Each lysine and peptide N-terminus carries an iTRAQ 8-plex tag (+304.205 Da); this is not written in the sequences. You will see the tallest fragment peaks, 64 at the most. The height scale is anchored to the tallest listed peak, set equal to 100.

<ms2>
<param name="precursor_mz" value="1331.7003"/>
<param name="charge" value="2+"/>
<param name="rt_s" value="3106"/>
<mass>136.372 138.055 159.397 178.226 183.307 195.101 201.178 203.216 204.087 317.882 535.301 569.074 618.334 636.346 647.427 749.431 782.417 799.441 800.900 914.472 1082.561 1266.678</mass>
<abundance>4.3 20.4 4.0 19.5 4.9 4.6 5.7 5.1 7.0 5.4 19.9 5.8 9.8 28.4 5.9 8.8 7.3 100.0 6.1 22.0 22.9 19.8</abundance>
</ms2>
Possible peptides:
  TETITGFQVDAIPAN(deam)GQTPIQR - high
Explained intensity: 71%; Cleavages seen: 7 of 21; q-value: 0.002; Observed mass: 2661.386 Da
Annotation: b2 (535.30) | b3-18 (618.33) | b3 (636.35) | b4 (749.43) | y7-17 (782.42) | y7 (799.44) | y8 (914.47) | y10 (1082.56) | y12 (1266.68)

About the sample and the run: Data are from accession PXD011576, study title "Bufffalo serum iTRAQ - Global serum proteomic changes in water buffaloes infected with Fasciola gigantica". The biological material was derived from Bos taurus. The study examines how infection with the liver fluke Fasciola gigantica changes the serum proteome of water buffaloes, in search of diagnostic biomarkers. Infected and mock-infected buffaloes were sampled at 3, 42 and 70 days post-infection, and pooled serum samples were compared by iTRAQ 8-plex labelling. Selected proteins were then validated by PRM. Experimental condition: material: serum; extract: abundant protein depletion (ProteoMiner), tryptic peptides. The digestion used trypsin. Mass spectrometer LTQ Orbitrap, fragmentation HCD.